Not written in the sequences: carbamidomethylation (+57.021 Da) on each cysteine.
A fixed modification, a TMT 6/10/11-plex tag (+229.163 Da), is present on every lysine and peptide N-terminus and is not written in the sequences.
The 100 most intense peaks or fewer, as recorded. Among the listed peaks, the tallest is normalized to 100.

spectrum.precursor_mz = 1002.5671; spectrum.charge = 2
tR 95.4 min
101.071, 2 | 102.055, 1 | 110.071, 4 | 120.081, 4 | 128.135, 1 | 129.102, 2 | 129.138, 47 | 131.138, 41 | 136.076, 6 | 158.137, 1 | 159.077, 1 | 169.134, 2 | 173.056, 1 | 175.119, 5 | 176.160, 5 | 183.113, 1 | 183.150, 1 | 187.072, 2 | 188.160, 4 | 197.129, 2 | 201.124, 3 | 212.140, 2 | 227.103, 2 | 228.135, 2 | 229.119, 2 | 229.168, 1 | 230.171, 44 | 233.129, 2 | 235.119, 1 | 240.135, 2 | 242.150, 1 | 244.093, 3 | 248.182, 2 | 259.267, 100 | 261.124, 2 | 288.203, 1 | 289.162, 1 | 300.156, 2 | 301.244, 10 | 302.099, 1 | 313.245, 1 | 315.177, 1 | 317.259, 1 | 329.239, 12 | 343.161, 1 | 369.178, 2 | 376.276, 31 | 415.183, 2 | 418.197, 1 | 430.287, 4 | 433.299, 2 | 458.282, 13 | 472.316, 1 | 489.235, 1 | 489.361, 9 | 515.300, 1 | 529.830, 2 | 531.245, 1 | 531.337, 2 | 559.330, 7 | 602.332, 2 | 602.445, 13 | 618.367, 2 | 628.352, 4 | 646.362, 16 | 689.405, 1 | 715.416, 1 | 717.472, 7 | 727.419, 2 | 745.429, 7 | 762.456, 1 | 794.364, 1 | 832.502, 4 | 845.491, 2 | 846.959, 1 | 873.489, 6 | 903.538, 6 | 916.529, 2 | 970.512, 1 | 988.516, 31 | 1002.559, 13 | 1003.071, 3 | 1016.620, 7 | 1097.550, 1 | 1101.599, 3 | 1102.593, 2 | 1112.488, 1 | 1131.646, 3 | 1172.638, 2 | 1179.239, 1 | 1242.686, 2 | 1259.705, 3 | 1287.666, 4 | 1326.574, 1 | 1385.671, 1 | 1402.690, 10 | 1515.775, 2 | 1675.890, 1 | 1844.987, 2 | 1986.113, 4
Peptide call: VETSVQDIADDLIK (high)
PTMs: only the fixed ones
Molecular formula: C82[13C]8H152N18[15N]2O30
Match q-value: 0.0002
From protein: Transcription-repair-coupling factor (mfd, P37474)
Taxon: Bacillus subtilis
Observed mass: 2003.120 Da
Order not fixed by the main ion series: none
Explained peaks:
- y1, 376.276
- y2, 489.361
- y3, 602.445
- y4, 717.472
- y5, 832.502
- y6, 903.538
- y7, 1016.620
- y8, 1131.646
- y9, 1259.705
- y13, 1675.890
- b1, 329.239
- b2, 458.282
- b3, 559.330
- b4, 646.362
- b5, 745.429
- b6, 873.489
- b7, 988.516
- b8, 1101.599
- b9, 1172.638
- b10, 1287.666
- b11, 1402.690
- b12, 1515.775
- y9-NH3, 1242.686
- b4-H2O, 628.352
- b5-H2O, 727.419
- b7-H2O, 970.512
- b11-NH3, 1385.671
- a1, 301.244
- a2, 430.287
- a3, 531.337
- a4, 618.367
- a6, 845.491
- AD-CO internal, 159.077
- AD internal, 187.072
- DI-CO internal, 201.124
- VQ internal, 228.135
- DI internal, 229.119
- QD internal, 244.093
- DIA internal, 300.156
- ADD internal, 302.099
- VQD internal, 343.161
- DIAD internal, 415.183
- Q immonium, 101.071
- E immonium, 102.055
- intact tag, 230.171
- reporter, 128.135
- reporter, 129.138
- reporter, 131.138
- b8 iso1, 1102.593

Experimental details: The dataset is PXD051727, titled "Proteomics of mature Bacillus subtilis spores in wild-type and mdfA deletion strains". The sample comes from Bacillus subtilis PY79. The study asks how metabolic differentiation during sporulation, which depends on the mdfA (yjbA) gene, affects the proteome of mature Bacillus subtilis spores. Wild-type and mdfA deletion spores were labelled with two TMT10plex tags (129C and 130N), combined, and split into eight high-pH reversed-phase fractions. Digestion was done with trypsin. Run on Orbitrap Fusion.